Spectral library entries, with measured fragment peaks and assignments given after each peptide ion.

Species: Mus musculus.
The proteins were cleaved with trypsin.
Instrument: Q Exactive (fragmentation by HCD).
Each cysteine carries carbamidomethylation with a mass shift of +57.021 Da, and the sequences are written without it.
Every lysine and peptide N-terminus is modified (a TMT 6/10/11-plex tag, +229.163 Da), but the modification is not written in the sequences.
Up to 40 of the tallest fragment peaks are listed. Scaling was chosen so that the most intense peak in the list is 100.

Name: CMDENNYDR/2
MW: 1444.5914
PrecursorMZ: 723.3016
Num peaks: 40
112.087 13 R-NH3 immonium
115.087 10
116.071 10
136.076 35 Y immonium
158.092 19 y1-NH3
175.119 100 y1
230.170 59 intact tag
258.437 8
273.118 11 y2-NH3
336.698 8
362.205 13 a1
390.200 24 b1
455.224 8
459.367 9
459.604 9
466.241 12
483.266 8
521.240 8 b2
566.890 8
583.283 12
636.267 35 b3
659.390 11
659.988 9
661.660 9
681.295 12 y5
765.310 18 b4
810.337 34 y6
879.350 17 b5
963.486 8
993.399 14 b6
1030.867 9
1031.760 8
1033.335 11
1034.137 11
1056.397 8 y8
1273.443 8
1287.464 9
1288.465 19
1288.620 8
1290.472 15
Confidence: 99%